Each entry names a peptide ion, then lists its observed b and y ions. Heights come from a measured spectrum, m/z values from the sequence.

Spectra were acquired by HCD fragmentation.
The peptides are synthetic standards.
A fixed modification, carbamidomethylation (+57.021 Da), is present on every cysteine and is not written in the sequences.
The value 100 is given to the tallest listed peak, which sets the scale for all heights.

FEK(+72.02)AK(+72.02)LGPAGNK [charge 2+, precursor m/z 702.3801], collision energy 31
  (147.113 43) <y1>
  (261.156 14) <y2>
  (277.118 17) <b2>
  (318.177 30) <y3>
  (389.214 6) <y4>
  (464.267 3) <y9++>
  (477.234 44) <b3>
  (486.267 49) <y5>
  (543.289 100) <y6>
  (548.271 23) <b4>
  (564.325 21) <y10++>
  (656.373 70) <y7>
  (748.388 9) <b5>
  (856.489 53) <y8>
  (861.472 2) <b6>
  (927.526 43) <y9>
  (1086.583 1) <b9>
  (1127.642 18) <y10>
  (1256.684 3) <y11>

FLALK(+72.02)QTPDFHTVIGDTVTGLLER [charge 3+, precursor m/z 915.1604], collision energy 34
  (175.119 31) <y1>
  (261.160 100) <b2>
  (294.179 11) <y5++>
  (304.162 9) <y2>
  (332.197 82) <b3>
  (445.281 6) <b4>
  (587.351 12) <y5>
  (645.397 7) <b5>
  (688.399 27) <y6>
  (755.915 7) <y14++>
  (787.467 11) <y7>
  (829.449 6) <y15++>
  (886.963 7) <y16++>
  (888.515 43) <y8>
  (935.489 17) <y17++>
  (986.013 13) <y18++>
  (1003.542 29) <y9>
  (1060.563 76) <y10>
  (1150.100 18) <y20++>
  (1173.647 67) <y11>
  (1206.642 11) <y21++>
  (1233.651 9) <b10>
  (1242.161 10) <y22++>
  (1272.716 38) <y12>
  (1373.763 40) <y13>
  (1510.822 14) <y14>
  (1869.970 13) <y17>

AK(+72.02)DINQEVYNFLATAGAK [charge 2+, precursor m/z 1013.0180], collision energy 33
  (147.113 47) <y1>
  (218.150 12) <y2>
  (272.160 44) <b2>
  (275.171 17) <y3>
  (346.208 16) <y4>
  (387.187 100) <b3>
  (447.256 22) <y5>
  (500.271 13) <b4>
  (518.293 24) <y6>
  (614.314 10) <b5>
  (631.377 10) <y7>
  (778.446 8) <y8>
  (1055.552 15) <y10>
  (1283.663 8) <y12>
  (1411.722 36) <y13>
  (1525.765 7) <y14>

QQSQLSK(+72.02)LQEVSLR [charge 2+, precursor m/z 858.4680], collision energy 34
  (175.119 50) <y1>
  (257.124 15) <b2>
  (288.203 14) <y2>
  (344.156 14) <b3>
  (375.235 32) <y3>
  (472.215 4) <b4>
  (474.303 18) <y4>
  (603.346 23) <y5>
  (621.820 12) <b10++>
  (731.405 38) <y6>
  (844.489 58) <y7>
  (1044.605 34) <y8>
  (1131.637 100) <y9>
  (1242.632 13) <b10>
  (1244.721 41) <y10>
  (1372.779 17) <y11>
  (1459.812 49) <y12>

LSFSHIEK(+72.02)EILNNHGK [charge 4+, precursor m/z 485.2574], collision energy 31
  (147.113 20) <y1>
  (201.123 25) <b2>
  (204.134 8) <y2>
  (285.143 12) <y5++>
  (338.847 1) <b8+++>
  (341.193 8) <y3>
  (341.685 10) <y6++>
  (398.227 20) <y7++>
  (435.224 2) <b4>
  (455.236 6) <y4>
  (457.250 100) <b11+++>
  (501.935 7) <y12+++>
  (507.766 4) <b8++>
  (530.946 7) <y13+++>
  (533.279 9) <b13+++>
  (562.807 3) <y9++>
  (569.279 27) <y5>
  (572.283 18) <b5>
  (572.288 18) <b9++>
  (579.969 5) <y14+++>
  (608.979 14) <y15+++>
  (682.363 42) <y6>
  (683.870 8) <y11++>
  (685.367 3) <b6>
  (685.372 3) <b11++>
  (752.399 2) <y12++>
  (795.447 16) <y7>
  (795.915 11) <y13++>
  (814.409 4) <b7>
  (869.450 4) <y14++>
  (924.490 9) <y8>
  (1124.606 2) <y9>
  (1143.568 6) <b9>
  (1366.733 1) <y11>

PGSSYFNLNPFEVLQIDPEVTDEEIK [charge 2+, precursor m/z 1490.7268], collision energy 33
  (147.113 8) <y1>
  (155.081 8) <b2>
  (242.114 12) <b3>
  (260.197 15) <y2>
  (329.146 9) <b4>
  (389.239 6) <y3>
  (492.209 10) <b5>
  (518.282 18) <y4>
  (633.309 13) <y5>
  (639.277 20) <b6>
  (734.357 27) <y6>
  (753.320 21) <b7>
  (833.425 15) <y7>
  (866.404 30) <b8>
  (962.468 4) <y8>
  (980.447 24) <b9>
  (1059.520 100) <y9>
  (1077.500 3) <b10>
  (1174.547 23) <y10>
  (1224.568 2) <b11>
  (1287.631 8) <y11>
  (1353.611 3) <b12>
  (1415.690 3) <y12>
  (1452.679 2) <b13>
  (1528.774 6) <y13>
  (1565.763 1) <b14>
  (1627.843 3) <y14>
  (1693.822 1) <b15>

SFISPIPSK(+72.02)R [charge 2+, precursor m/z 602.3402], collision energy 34
  (175.119 20) <y1>
  (235.108 46) <b2>
  (348.192 13) <b3>
  (375.235 2) <y2>
  (385.232 2) <y6++>
  (428.748 3) <y7++>
  (435.224 6) <b4>
  (515.284 2) <b9++>
  (559.320 71) <y4>
  (672.404 7) <y5>
  (769.457 100) <y6>
  (856.489 75) <y7>
  (969.573 21) <y8>
  (1029.562 2) <b9>

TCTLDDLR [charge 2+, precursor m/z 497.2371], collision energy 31
  (175.119 29) <y1>
  (262.086 30) <b2>
  (288.203 84) <y2>
  (316.174 6) <y5++>
  (363.133 4) <b3>
  (403.230 17) <y3>
  (446.713 3) <y7++>
  (476.217 1) <b4>
  (518.257 25) <y4>
  (591.244 1) <b5>
  (631.341 32) <y5>
  (706.271 1) <b6>
  (732.389 100) <y6>
  (819.355 1) <b7>
  (892.419 7) <y7>

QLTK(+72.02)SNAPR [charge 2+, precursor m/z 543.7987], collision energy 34
  (175.119 12) <y1>
  (242.150 8) <b2>
  (272.172 25) <y2>
  (343.209 11) <y3>
  (372.698 7) <b6++>
  (372.704 7) <y6++>
  (423.227 8) <y7++>
  (457.252 23) <y4>
  (479.769 1) <y8++>
  (544.284 100) <y5>
  (744.389 38) <b6>
  (744.400 38) <y6>
  (815.426 1) <b7>
  (845.448 98) <y7>
  (912.479 1) <b8>
  (958.532 8) <y8>

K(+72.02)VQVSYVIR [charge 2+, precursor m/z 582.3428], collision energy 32
  (175.119 100) <y1>
  (288.203 6) <y2>
  (300.192 13) <b2>
  (387.271 7) <y3>
  (428.250 8) <b3>
  (438.745 1) <b7++>
  (495.287 2) <b8++>
  (550.335 5) <y4>
  (614.351 1) <b5>
  (637.367 22) <y5>
  (736.435 16) <y6>
  (777.414 1) <b6>
  (864.494 53) <y7>
  (963.562 12) <y8>

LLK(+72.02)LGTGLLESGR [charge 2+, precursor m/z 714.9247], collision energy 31
  (175.119 8) <y1>
  (227.175 14) <b2>
  (232.140 2) <y2>
  (319.172 14) <y3>
  (427.292 68) <b3>
  (448.215 12) <y4>
  (540.376 4) <b4>
  (561.299 11) <y5>
  (599.358 1) <b11++>
  (601.841 12) <y11++>
  (674.383 9) <y6>
  (731.405 24) <y7>
  (755.466 1) <b7>
  (832.452 13) <y8>
  (889.474 100) <y9>
  (1002.558 74) <y10>
  (1202.674 21) <y11>
  (1315.758 1) <y12>

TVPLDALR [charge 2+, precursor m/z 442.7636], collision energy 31
  (175.119 100) <y1>
  (201.123 8) <b2>
  (288.203 21) <y2>
  (298.176 2) <b3>
  (342.706 1) <y6++>
  (359.240 45) <y3>
  (411.260 2) <b4>
  (474.267 2) <y4>
  (526.287 8) <b5>
  (587.351 1) <y5>
  (597.324 6) <b6>
  (710.408 3) <b7>